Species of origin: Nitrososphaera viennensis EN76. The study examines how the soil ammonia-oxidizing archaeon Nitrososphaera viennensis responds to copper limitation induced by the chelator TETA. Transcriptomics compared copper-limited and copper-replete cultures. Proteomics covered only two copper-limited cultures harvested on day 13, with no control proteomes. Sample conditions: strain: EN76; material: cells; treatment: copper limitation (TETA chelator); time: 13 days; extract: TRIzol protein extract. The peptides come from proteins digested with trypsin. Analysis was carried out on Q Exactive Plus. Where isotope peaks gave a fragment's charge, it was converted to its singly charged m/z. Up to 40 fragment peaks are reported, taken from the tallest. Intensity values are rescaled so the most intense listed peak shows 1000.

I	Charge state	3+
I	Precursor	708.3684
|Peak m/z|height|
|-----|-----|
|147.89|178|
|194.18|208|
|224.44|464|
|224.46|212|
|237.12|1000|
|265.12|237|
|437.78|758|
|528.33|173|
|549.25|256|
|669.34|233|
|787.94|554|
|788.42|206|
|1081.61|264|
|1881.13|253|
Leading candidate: TYFHEDILDDIRFILGR
Posterior probability: 60%
Other candidates: something else [40%]
Measured neutral mass: 2122.083 Da
Peak labels: 237.12 [a2], 437.78 [y7^2], 787.94 [y13^2], 549.25 [b4], 265.12 [b2]